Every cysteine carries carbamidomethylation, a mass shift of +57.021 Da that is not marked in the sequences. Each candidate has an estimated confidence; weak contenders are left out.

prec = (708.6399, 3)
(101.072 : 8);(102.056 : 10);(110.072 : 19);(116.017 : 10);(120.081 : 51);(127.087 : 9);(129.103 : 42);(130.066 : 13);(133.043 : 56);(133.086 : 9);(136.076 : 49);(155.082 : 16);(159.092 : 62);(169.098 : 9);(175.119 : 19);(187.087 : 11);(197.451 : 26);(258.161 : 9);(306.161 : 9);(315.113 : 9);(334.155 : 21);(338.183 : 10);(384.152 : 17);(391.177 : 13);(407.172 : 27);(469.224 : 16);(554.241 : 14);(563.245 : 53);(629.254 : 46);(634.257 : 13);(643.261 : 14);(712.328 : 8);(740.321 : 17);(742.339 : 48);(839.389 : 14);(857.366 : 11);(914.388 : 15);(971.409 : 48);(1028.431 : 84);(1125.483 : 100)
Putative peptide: YGWFWVCPGGGDICMYR
Posterior probability: 99%
Molecular formula: C98H130N24O24S3
Monoisotopic mass: 2122.8852 Da
Precursor error: +6.0 ppm
Matched intensity: 84%
Bonds covered: 14 of 16
Protein: Zinc finger CCCH domain-containing protein 15 (ZC3H15, Q8WU90)
Species: Homo sapiens
Observed mass: 2122.898 Da
Residues whose order the peaks leave open: Y1-W3
Assigned peaks:
(101.072 : 8) <?>;(102.056 : 10) <?>;(110.072 : 19) <?>;(116.017 : 10) <?>;(120.081 : 51) <F immonium>;(127.087 : 9) <internal-PG-CO>;(129.103 : 42) <?>;(130.066 : 13) <?>;(133.043 : 56) <C(cam) immonium>;(133.086 : 9) <?>;(136.076 : 49) <Y immonium>;(155.082 : 16) <internal-PG>;(159.092 : 62) <W immonium>;(169.098 : 9) <?>;(175.119 : 19) <y1>;(187.087 : 11) <?>;(197.451 : 26) <?>;(258.161 : 9) <?>;(306.161 : 9) <internal-WF-CO>;(315.113 : 9) <internal-CPG>;(334.155 : 21) <internal-WF>;(338.183 : 10) <y2>;(384.152 : 17) <internal-PGGGD>;(391.177 : 13) <internal-GWF>;(407.172 : 27) <b3>;(469.224 : 16) <y3>;(554.241 : 14) <b4>;(563.245 : 53) <y10 2+>;(629.254 : 46) <y4>;(634.257 : 13) <y11-H2O 2+>;(643.261 : 14) <y11 2+>;(712.328 : 8) <a5>;(740.321 : 17) <b5>;(742.339 : 48) <y5>;(839.389 : 14) <b6>;(857.366 : 11) <y6>;(914.388 : 15) <y7>;(971.409 : 48) <y8>;(1028.431 : 84) <y9>;(1125.483 : 100) <y10>

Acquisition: The sample under study is from Homo sapiens. Recorded for this sample: strain: HEK293; material: cells; fraction: 09. Proteins were cut into peptides with trypsin. Tandem mass spectra were obtained by HCD.